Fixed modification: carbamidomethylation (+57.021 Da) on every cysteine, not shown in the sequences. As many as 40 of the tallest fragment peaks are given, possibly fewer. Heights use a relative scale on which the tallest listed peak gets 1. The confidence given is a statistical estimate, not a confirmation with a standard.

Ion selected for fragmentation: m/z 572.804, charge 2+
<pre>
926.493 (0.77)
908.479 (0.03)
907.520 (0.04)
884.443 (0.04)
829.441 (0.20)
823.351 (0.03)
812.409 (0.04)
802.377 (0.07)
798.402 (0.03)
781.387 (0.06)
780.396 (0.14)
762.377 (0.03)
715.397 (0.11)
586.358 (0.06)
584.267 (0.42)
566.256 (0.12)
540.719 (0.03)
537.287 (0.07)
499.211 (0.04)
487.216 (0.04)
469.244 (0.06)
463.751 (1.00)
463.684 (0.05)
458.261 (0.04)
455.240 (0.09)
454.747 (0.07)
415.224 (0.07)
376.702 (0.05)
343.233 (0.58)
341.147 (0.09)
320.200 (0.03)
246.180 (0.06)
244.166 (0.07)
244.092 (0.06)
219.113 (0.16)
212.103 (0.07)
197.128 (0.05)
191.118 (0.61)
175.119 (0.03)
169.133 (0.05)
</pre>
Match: AFPNEKDPVK - 99%
Share of listed intensity explained: 86%
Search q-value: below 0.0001
Taxon: Aquifex aeolicus
Neutral mass: 1143.593 Da
Order taken from the database: V9-K10
Ion assignments:
246.180 → y_2
343.233 → y_3
458.261 → y_4
586.358 → y_5
715.397 → y_6
829.441 → y_7
415.224 → y_7^2
926.493 → y_8
463.751 → y_8^2
537.287 → y_9^2
219.113 → b_2
802.377 → b_7
812.409 → y_7-NH3
908.479 → y_8-H2O
454.747 → y_8-H2O^2
455.240 → y_8-NH3^2
191.118 → a_2
169.133 → internal-PV-CO
197.128 → internal-PV
212.103 → internal-PN
244.092 → internal-NE
341.147 → internal-PNE
469.244 → internal-PNEK
487.216 → internal-NEKD
584.267 → internal-PNEKD

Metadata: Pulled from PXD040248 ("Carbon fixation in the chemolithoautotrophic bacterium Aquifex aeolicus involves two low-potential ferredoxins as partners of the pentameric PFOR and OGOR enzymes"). Sample species: Aquifex aeolicus. Shotgun proteomic profiling of the chemolithoautotrophic hyperthermophile Aquifex aeolicus grown on hydrogen, thiosulfate and CO2, to check which carbon fixation enzymes (reverse TCA cycle, putative Wood-Ljungdahl-like pathway) are produced. These two runs are duplicate total-protein extracts prepared with the S-Trap method; there is no experimental contrast. Sample details: strain: VF5; material: cells; medium: SME mineral medium with H2/CO2 and thiosulfate; time: late exponential phase; extract: soluble fraction. Proteolysis: trypsin. Fragment spectra were generated by HCD and measured on Q Exactive.